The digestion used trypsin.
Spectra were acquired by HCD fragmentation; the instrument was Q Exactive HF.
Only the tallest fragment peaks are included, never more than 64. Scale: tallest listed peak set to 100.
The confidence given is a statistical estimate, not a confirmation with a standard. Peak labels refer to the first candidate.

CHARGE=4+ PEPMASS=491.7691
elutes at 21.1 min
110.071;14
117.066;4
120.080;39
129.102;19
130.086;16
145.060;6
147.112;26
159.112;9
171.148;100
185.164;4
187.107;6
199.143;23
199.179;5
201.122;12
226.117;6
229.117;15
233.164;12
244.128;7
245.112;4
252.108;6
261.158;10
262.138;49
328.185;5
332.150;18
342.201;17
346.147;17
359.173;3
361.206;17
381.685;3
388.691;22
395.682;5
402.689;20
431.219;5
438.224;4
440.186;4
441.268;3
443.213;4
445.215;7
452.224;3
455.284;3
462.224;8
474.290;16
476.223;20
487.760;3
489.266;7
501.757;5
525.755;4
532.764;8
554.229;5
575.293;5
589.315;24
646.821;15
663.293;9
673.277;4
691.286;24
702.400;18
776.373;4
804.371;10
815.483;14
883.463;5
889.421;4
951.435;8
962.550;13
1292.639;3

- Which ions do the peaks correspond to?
  110.071,imm(H)
117.066,internal-SG-CO
120.080,imm(F)
129.102,y1-H2O
130.086,y1-NH3
145.060,internal-SG
147.112,y1
159.112,internal-VS-CO
171.148,a2
187.107,internal-VS
199.143,b2
201.122,internal-LD-CO
229.117,internal-LD
233.164,internal-LF-CO
244.128,y2-H2O
245.112,y2-NH3
252.108,internal-HN
261.158,internal-LF
262.138,y2
328.185,internal-DLV
342.201,internal-LLD
361.206,y3
441.268,internal-LDLV
443.213,internal-DLVD
445.215,b9++
455.284,internal-LLDL
474.290,y4
489.266,internal-FLLD
501.757,b10++
575.293,b11++
589.315,y5
702.400,y6
815.483,y7
883.463,y16++
889.421,b9
962.550,y8

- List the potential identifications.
  VVSGGTHNHLFLLDLVDK
Est. probability: 0.99
Other candidates: none in contention